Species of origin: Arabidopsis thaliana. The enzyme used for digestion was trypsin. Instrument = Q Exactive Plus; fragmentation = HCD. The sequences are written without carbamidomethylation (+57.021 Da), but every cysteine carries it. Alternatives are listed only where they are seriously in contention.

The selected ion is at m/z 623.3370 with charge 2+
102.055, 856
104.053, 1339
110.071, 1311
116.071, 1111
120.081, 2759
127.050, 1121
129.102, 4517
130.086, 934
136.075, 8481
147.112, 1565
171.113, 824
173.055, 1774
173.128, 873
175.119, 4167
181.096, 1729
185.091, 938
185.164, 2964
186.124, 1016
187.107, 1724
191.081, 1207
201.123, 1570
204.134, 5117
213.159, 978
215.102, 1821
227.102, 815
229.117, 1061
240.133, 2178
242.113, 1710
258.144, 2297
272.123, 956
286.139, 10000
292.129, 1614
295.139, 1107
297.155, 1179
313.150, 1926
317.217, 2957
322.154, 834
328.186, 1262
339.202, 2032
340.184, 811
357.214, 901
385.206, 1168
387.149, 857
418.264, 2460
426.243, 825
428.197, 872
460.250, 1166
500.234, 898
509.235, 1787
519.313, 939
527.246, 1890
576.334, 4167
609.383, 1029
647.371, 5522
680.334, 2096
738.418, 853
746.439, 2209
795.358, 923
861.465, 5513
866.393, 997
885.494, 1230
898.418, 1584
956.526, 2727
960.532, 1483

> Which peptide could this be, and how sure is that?
GDLVDVAGTTIGK (0.99)

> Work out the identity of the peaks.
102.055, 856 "n/a"
104.053, 1339 "n/a"
110.071, 1311 "n/a"
116.071, 1111 "n/a"
120.081, 2759 "n/a"
127.050, 1121 "n/a"
129.102, 4517 "y1-H2O"
130.086, 934 "y1-NH3"
136.075, 8481 "n/a"
147.112, 1565 "y1"
171.113, 824 "n/a"
173.055, 1774 "b2"
173.128, 873 "n/a"
175.119, 4167 "n/a"
181.096, 1729 "n/a"
185.091, 938 "n/a"
185.164, 2964 "n/a"
186.124, 1016 "y2-H2O"
187.107, 1724 "y2-NH3"
191.081, 1207 "n/a"
201.123, 1570 "n/a"
204.134, 5117 "y2"
213.159, 978 "n/a"
215.102, 1821 "n/a"
227.102, 815 "n/a"
229.117, 1061 "n/a"
240.133, 2178 "n/a"
242.113, 1710 "n/a"
258.144, 2297 "a3"
272.123, 956 "n/a"
286.139, 10000 "b3"
292.129, 1614 "n/a"
295.139, 1107 "n/a"
297.155, 1179 "n/a"
313.150, 1926 "n/a"
317.217, 2957 "y3"
322.154, 834 "n/a"
328.186, 1262 "int. DLV"
339.202, 2032 "n/a"
340.184, 811 "n/a"
357.214, 901 "a4"
385.206, 1168 "b4"
387.149, 857 "n/a"
418.264, 2460 "y4"
426.243, 825 "n/a"
428.197, 872 "n/a"
460.250, 1166 "n/a"
500.234, 898 "b5"
509.235, 1787 "n/a"
519.313, 939 "y5"
527.246, 1890 "n/a"
576.334, 4167 "y6"
609.383, 1029 "n/a"
647.371, 5522 "y7"
680.334, 2096 "n/a"
738.418, 853 "n/a"
746.439, 2209 "y8"
795.358, 923 "n/a"
861.465, 5513 "y9"
866.393, 997 "n/a"
885.494, 1230 "n/a"
898.418, 1584 "n/a"
956.526, 2727 "n/a"
960.532, 1483 "y10"

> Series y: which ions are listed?
y1, y2, y3, y4, y5, y6, y7, y8, y9 and y10.

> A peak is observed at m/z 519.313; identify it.
m/z 519.313 is assigned as y5, that is, the last 5 residues (TTIGK), charge 1+.

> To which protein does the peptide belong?
Large ribosomal subunit protein uL3c (RPL3A, Q9SKX4), residues 160 to 172; the same sequence is also encoded elsewhere (other genes: 1).

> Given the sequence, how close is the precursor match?
m/z (calc) = 623.3379; error = -1.4 ppm.